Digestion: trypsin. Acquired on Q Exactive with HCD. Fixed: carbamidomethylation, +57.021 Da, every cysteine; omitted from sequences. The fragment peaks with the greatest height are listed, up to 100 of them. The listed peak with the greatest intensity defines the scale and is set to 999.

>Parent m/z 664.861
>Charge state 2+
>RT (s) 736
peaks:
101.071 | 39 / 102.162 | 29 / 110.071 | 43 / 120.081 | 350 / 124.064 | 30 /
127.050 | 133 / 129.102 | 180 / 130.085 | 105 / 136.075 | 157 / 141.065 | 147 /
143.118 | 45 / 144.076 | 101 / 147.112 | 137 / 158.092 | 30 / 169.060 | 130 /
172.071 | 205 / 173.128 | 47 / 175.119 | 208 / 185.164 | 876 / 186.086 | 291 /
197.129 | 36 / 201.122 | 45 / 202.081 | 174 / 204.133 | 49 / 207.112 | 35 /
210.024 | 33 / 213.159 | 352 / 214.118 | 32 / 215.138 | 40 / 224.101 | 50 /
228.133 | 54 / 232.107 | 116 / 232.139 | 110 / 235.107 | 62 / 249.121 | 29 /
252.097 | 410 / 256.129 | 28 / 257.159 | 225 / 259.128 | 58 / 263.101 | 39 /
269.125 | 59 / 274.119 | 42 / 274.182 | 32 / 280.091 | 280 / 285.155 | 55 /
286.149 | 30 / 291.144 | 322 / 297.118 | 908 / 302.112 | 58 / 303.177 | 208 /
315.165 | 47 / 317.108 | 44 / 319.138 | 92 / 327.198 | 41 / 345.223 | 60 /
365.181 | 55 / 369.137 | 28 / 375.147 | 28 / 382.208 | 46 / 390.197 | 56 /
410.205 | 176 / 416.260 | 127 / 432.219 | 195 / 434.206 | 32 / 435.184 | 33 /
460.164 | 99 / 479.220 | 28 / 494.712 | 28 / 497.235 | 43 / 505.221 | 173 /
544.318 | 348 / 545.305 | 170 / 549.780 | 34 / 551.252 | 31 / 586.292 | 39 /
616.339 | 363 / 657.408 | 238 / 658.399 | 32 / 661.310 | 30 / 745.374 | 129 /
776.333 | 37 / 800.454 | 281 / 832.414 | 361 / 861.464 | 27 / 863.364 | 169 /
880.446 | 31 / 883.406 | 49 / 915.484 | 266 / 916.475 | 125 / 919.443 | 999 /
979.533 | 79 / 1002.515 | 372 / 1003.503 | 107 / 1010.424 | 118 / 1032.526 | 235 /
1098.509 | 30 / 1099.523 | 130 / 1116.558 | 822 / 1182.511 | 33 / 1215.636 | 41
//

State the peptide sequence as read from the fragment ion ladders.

Precursor (2+) at m/z 664.861: neutral mass 1327.707 Da.

y series, read from the C-terminus, beginning at water plus a proton (19.018):
y1 175.119: +156.101 = R
y2 274.182: +99.063 = V
y3 345.223: +71.041 = A
y4 416.260: +71.037 = A
y5 544.318: +128.058 = Q
y6 657.408: +113.090 = L/I
y7 800.454: +143.046 = E(+14.02)
y8 915.484: +115.030 = D
y9 1002.515: +87.031 = S
y10 1116.558: +114.043 = N
y11 1215.636: +99.078 = V
MH+ exceeds the last y ion by 113.08, corresponding to L/I

Stepping through the b ions from the N-terminus, beginning from a proton (1.007):
b2 213.159: +212.152 = a mass that would fit L/I + V
b3 327.198: +114.039 = N

It matches LVNSDE(+14.02)IQAAVR, which is 1327.710 Da by calculation. Caveat: nothing in these steps tells L from I.

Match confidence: 0.90
Labelled peaks: 101.071 immonium Q, 158.092 y1-NH3, 175.119 y1, 185.164 a2, 213.159 b2, 257.159 y2-NH3, 274.182 y2, 317.108 int. NSD, 327.198 b3, 345.223 y3, 416.260 y4, 460.164 int. NSDE(+14.02), 544.318 y5, 549.780 y10-H2O^2, 657.408 y6, 800.454 y7, 915.484 y8, 1002.515 y9, 1099.523 y10-NH3, 1116.558 y10, 1215.636 y11